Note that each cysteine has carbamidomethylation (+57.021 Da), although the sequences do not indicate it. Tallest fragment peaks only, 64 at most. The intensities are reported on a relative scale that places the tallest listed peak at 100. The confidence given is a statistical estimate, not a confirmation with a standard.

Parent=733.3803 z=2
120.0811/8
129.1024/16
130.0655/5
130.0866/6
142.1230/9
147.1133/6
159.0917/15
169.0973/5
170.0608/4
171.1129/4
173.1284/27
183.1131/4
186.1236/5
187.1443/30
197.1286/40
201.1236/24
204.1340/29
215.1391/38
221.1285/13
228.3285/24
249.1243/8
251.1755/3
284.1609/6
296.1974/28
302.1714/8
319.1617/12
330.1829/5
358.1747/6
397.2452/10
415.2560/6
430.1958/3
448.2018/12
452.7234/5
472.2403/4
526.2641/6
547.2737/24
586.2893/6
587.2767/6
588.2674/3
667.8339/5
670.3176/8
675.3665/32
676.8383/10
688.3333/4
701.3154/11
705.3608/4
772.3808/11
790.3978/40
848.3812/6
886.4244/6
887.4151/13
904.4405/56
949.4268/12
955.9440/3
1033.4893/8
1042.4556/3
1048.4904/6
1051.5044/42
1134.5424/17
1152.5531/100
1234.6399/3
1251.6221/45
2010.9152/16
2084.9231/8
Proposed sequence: TIVTEFLDTQGNK, possible, 50% or TITVFELDTQGNK, unlikely, 15% or another sequence or form, unlikely, 35%
Peak labels for the leading candidate: 147.1133 (y1), 1051.5044 (y9), 1152.5531 (y10), 1251.6221 (y11), 215.1391 (b2), 415.2560 (b4), 129.1024 (y1-H2O), 130.0866 (y1-NH3), 1033.4893 (y9-H2O), 1134.5424 (y10-H2O), 197.1286 (b2-H2O), 296.1974 (b3-H2O), 397.2452 (b4-H2O), 187.1443 (a2), 173.1284 (VT-CO internal), 183.1131 (VT-H2O internal), 201.1236 (VT internal), 120.0811 (immonium F)

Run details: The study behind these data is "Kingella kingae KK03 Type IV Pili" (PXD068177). Sample from Kingella kingae PYKK081. The sample: strain: KK03; genotype: wild type; material: purified type IV pili; medium: chocolate agar. Digestion was done with trypsin. MS/MS acquired on Orbitrap Exploris 480.